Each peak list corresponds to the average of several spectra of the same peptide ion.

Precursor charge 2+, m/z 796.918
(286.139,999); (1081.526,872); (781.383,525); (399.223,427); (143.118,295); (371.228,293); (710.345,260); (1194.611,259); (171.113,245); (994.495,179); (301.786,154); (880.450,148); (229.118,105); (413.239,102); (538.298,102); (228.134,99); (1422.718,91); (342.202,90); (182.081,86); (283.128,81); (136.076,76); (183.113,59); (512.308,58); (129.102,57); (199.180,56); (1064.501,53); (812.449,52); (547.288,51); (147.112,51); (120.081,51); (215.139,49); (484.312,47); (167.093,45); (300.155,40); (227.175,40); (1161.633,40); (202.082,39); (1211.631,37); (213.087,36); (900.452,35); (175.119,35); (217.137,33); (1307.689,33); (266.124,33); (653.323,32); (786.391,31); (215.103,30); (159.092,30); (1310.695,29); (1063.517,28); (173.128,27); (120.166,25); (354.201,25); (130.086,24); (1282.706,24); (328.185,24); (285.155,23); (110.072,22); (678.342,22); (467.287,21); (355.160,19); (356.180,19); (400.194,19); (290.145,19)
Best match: AVDLISNVAGDRVTY - 99%
Modifications: none
Chemical formula: C69H113N19O24
Matched intensity: 84%
Cleavages seen: 13 of 14
Protein: Peptidase B (pepB, P37095)
Protein positions: 130-144
Organism: Escherichia coli
Order not shown by the fragments: A1-V2
Peak identities:
(286.139,999) "b3"; (1081.526,872) "y10"; (781.383,525) "y7"; (399.223,427) "b4"; (143.118,295) "a2"; (371.228,293) "a4"; (710.345,260) "y6"; (1194.611,259) "y11"; (171.113,245) "b2"; (994.495,179) "y9"; (301.786,154) "unknown"; (880.450,148) "y8"; (229.118,105) "int. DL"; (413.239,102) "unknown"; (538.298,102) "y4"; (228.134,99) "int. VAG"; (1422.718,91) "y13"; (342.202,90) "int. DLI"; (182.081,86) "y1"; (283.128,81) "y2"; (136.076,76) "imm(Y)"; (183.113,59) "unknown"; (512.308,58) "b5"; (129.102,57) "unknown"; (199.180,56) "int. LI-28"; (1064.501,53) "y10-17"; (812.449,52) "b8"; (547.288,51) "unknown"; (147.112,51) "unknown"; (120.081,51) "unknown"; (215.139,49) "unknown"; (484.312,47) "a5"; (167.093,45) "unknown"; (300.155,40) "unknown"; (227.175,40) "int. LI"; (1161.633,40) "unknown"; (202.082,39) "int. SN"; (1211.631,37) "b12"; (213.087,36) "unknown"; (900.452,35) "unknown"; (175.119,35) "unknown"; (217.137,33) "unknown"; (1307.689,33) "y12"; (266.124,33) "unknown"; (653.323,32) "y5"; (786.391,31) "unknown"; (215.103,30) "int. VD"; (159.092,30) "unknown"; (1310.695,29) "b13"; (1063.517,28) "y10-18"; (173.128,27) "unknown"; (120.166,25) "unknown"; (354.201,25) "unknown"; (130.086,24) "unknown"; (1282.706,24) "a13"; (328.185,24) "int. VDL"; (285.155,23) "int. NVA"; (110.072,22) "unknown"; (678.342,22) "unknown"; (467.287,21) "unknown"; (355.160,19) "unknown"; (356.180,19) "unknown"; (400.194,19) "int. AGDR"; (290.145,19) "unknown"

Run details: Sample from Escherichia coli. Precursors were fragmented using HCD.